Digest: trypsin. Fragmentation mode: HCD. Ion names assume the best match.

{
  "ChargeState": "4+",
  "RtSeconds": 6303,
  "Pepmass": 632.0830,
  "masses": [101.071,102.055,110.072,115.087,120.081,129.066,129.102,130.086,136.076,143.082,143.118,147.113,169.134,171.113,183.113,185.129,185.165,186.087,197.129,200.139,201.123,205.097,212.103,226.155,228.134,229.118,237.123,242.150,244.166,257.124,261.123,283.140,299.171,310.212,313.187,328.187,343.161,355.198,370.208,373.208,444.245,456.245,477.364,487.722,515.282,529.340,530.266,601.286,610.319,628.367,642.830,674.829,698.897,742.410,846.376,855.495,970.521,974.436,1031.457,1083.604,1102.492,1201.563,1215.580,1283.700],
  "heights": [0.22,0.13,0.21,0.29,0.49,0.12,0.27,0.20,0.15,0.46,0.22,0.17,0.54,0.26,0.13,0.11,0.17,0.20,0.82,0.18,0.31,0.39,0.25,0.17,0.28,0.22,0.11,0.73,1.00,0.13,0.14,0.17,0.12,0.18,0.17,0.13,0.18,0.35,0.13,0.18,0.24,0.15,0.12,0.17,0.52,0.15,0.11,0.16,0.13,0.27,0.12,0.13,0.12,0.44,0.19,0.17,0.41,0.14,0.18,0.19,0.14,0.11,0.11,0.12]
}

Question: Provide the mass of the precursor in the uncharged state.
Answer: 2524.303 Da, calculated as (m/z − 1.00728) × 4.

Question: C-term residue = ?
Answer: K (lysine).

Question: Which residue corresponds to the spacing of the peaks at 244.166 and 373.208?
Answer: gap=129.042; residue=glutamate (E); residue mass=129.043

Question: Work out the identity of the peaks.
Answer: 147.113 y1+ | 244.166 y2+ | 373.208 y3+ | 444.245 y4+ | 515.282 y5+ | 628.367 y6+ | 742.410 y7+ | 855.495 y8+ | 970.521 y9+ | 1083.604 y10+ | 143.082 b2+ | 242.150 b3+ | 313.187 b4+ | 370.208 b5+ | 974.436 b10+ | 487.722 b10++ | 1215.580 b13+ | 129.102 y1-H2O+ | 130.086 y1-NH3+ | 226.155 y2-H2O+ | 355.198 y3-H2O+ | 115.087 a2+ | 129.066 internal-AG | 143.118 internal-AV-CO | 171.113 internal-AV | 185.129 internal-IA | 186.087 internal-GQ | 200.139 internal-QV-CO | 201.123 internal-LD-CO | 228.134 internal-QV | 229.118 internal-LD | 257.124 internal-AGQ | 299.171 internal-NLA | 328.187 internal-VLD | 343.161 internal-DIN | 456.245 internal-QVLD | 101.071 immonium Q | 102.055 immonium E

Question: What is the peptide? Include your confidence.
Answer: {"AAVAGEDGRM[Oxidation]IAGQVLDINLAAEPK": "99%"}

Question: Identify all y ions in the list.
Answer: y1, y2, y3, y4, y5, y6, y7, y8, y9 and y10.

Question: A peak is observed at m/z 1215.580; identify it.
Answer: The ion b13+ gives the peak at m/z 1215.580; it corresponds to the first 13 residues (AAVAGEDGRMIAG), charge 1+.

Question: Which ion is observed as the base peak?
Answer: For m/z 244.166, the assignment is y2+: the last 2 residues (PK), charge 1+.